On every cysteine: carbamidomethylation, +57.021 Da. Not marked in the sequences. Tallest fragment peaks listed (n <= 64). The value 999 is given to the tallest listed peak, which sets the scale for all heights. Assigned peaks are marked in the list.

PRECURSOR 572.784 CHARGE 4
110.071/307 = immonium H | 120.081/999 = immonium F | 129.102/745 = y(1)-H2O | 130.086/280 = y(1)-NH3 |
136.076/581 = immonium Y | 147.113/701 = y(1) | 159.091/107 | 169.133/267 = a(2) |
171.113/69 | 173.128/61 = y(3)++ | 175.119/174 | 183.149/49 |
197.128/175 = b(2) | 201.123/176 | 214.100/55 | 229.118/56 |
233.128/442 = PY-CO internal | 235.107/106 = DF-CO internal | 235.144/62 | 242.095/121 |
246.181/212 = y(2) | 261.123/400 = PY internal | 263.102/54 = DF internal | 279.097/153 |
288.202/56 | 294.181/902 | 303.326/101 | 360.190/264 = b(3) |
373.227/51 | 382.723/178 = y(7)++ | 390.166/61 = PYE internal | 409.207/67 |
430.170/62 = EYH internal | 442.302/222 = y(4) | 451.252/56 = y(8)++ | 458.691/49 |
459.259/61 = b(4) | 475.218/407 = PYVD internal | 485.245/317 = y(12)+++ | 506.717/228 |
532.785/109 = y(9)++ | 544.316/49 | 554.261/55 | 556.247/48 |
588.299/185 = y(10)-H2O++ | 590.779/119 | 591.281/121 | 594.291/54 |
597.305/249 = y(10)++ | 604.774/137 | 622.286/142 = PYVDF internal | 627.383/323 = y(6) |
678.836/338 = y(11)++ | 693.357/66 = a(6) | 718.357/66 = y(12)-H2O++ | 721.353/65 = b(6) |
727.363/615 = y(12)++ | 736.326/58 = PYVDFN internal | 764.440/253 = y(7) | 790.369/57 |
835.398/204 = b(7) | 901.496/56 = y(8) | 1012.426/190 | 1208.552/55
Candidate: VPYVDFNPYEYHHGQPVVK, 99%
Modified residues: none
Formula: C109H150N26O29
Calculated monoisotopic mass: 2287.1062 Da
Share of listed intensity explained: 74%
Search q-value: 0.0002
Observed mass: 2287.107 Da
Residues the ladder does not order: V1-P2, D5-F6, G14-Q15

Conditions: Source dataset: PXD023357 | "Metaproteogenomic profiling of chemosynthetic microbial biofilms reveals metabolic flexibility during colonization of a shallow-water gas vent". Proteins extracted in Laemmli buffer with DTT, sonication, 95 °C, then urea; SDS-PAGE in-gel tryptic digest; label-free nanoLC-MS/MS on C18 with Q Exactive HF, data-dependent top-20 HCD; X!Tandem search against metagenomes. Sample details: organism: microbial mat metagenome (Epsilon- and Gammaproteobacteria); material: filamentous microbial biofilm; setting: shallow-water marine gas vent, about 3 m depth; extract: total protein, Laemmli buffer and urea, in-gel trypsin digest; method: label-free nanoLC-MS/MS, C18, Q Exactive HF, data-dependent acquisition. Digest: trypsin.